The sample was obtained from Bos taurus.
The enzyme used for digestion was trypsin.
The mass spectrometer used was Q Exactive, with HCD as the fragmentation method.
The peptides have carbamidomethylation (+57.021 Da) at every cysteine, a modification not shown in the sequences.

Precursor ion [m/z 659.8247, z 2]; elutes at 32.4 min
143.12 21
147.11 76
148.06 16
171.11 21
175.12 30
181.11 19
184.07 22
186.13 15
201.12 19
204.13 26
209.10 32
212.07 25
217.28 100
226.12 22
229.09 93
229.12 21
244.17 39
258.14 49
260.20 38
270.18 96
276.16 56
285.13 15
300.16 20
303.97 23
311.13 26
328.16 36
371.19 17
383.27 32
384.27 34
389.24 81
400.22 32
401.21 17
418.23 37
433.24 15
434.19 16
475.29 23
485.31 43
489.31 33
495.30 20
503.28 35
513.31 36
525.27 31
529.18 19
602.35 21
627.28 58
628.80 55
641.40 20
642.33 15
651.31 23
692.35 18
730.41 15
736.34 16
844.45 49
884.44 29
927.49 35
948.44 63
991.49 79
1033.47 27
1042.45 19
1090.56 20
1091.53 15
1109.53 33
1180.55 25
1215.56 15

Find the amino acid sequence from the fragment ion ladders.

A neutral mass of 1317.635 Da follows from the precursor at m/z 659.8247 with charge 2+.

y series from the C-terminal end, starting value H2O + H+ (19.018):
y1 147.11: +128.09 = K
y2 260.20: +113.09 = L/I
y3 389.24: +129.04 = E
y4 503.28: +114.04 = N
y5 602.35: +99.07 = V
y6 730.41: +128.06 = Q
y7 844.45: +114.04 = N
y8 991.49: +147.04 = M(+15.99)
y9 1090.56: +99.07 = V
Subtracting the last y ion from MH+: 228.08 = a gap consistent with M + P, or N + N

b fragments, read from the N-terminus, starting with one proton (1.007):
b2 229.09: +228.08 = a gap consistent with M + P, or N + N
b3 328.16: +99.07 = V

Sequence with mass gaps: (228.08 Da)VM(+15.99)NQVNELK. Mass does not tell L from I, so L stands for either.

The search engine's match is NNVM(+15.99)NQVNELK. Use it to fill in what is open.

NN weighs 228.086, for the gap of 228.08.
Its calculated mass is 1317.635 Da, and the precursor gives 1317.635.

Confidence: very high, 99%
Identified fragments: 147.11 = y1+, 260.20 = y2+, 389.24 = y3+, 503.28 = y4+, 602.35 = y5+, 730.41 = y6+, 844.45 = y7+, 991.49 = y8+, 1090.56 = y9+, 229.09 = b2+, 328.16 = b3+, 927.49 = y8-CH4SO+, 212.07 = b2-NH3+, 311.13 = b3-NH3+, 651.31 = precursor-NH3++